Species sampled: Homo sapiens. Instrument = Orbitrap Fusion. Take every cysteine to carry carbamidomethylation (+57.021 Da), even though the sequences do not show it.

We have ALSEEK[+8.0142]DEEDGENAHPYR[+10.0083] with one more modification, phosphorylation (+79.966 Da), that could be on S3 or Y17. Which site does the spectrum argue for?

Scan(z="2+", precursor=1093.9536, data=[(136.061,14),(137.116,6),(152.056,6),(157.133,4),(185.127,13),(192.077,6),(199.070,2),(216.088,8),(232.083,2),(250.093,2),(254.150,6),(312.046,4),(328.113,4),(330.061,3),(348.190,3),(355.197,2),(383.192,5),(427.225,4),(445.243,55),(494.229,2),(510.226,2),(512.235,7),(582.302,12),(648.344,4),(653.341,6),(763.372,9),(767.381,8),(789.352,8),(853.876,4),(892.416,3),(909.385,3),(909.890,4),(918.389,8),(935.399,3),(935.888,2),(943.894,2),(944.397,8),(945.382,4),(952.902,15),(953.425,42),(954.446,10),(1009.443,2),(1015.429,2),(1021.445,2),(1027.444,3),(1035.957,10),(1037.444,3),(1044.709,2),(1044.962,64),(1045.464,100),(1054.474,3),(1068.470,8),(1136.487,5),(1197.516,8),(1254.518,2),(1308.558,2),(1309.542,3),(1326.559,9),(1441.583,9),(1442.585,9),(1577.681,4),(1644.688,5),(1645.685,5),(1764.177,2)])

S3 is the modified position, so the peptide reads ALS[+79.9663]EEK[+8.0142]DEEDGENAHPYR[+10.0083]. Judged by y_3 at 445.243, y_4 at 582.302 and y_12 at 1441.583, the fit is to S3 and not to Y17.

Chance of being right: 0.99
Explained peaks: 1045.464: precursor-H3PO4++ 13C; 1044.962: precursor-H3PO4++; 445.243: y_3; 952.902: b_17-H3PO4++; 185.127: b_2; 582.302: y_4; 1442.585: y_12 13C; 1441.583: y_12; 1326.559: y_11; 763.372: b_7-H3PO4; 1197.516: y_10; 767.381: y_6; 1068.470: y_9; 789.352: y_13++; 918.389: y_15++; 512.235: b_5-H3PO4; 254.150: b_3-H3PO4; 653.341: y_5; 1136.487: b_10-H3PO4; 1645.685: b_15-H3PO4 13C; 1644.688: b_15-H3PO4; 383.192: b_4-H3PO4; 157.133: a_2; 427.225: y_3-H2O; 1577.681: y_13; 648.344: b_6-H3PO4; 909.890: y_15-NH3++; 853.876: y_14++; 892.416: b_8-H3PO4; 909.385: y_15-H2O++; 1309.542: y_11-NH3; 348.190: y_2; 1308.558: y_11-H2O; 1021.445: b_9-H3PO4; 1009.443: y_17-H3PO4++; 510.226: int EEK[+8.0142]D